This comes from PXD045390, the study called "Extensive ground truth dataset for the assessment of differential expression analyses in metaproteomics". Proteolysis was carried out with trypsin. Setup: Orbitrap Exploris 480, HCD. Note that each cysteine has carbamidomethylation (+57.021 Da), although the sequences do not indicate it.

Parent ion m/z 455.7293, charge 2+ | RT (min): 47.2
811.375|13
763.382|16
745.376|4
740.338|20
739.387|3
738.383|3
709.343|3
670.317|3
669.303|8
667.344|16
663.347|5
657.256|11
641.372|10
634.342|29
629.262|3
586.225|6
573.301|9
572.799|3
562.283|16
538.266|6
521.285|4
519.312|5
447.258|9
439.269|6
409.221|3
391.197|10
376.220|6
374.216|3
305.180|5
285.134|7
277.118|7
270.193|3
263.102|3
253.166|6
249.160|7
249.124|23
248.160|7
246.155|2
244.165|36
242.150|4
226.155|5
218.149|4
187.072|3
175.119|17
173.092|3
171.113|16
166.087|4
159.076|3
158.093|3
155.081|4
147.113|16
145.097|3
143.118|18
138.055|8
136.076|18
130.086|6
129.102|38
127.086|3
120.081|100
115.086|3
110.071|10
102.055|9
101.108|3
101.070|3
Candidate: VAAMEYAR
How sure: fairly high, 90%
Other candidates: FEDASITK, very low, 5%
Mods: none; Chemical formula: C39H63N11O12S; Calculated monoisotopic mass: 909.4378 Da; Cleavages seen: 7 of 7; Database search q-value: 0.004
Fragment annotation for the leading candidate: 175.119 = y1, 246.155 = y2, 409.221 = y3, 538.266 = y4, 669.303 = y5, 740.338 = y6, 811.375 = y7, 171.113 = b2, 242.150 = b3, 158.093 = y1-17, 143.118 = a2, 102.055 = imm. E, 136.076 = imm. Y
Likely co-fragmented peptide: FHDGEAFDAASAK [z=3] - 147.113 = y1, 218.149 = y2, 285.134 = b2, 305.180 = y3, 376.220 = y4, 447.258 = y5, 562.283 = y6, 586.225 = b5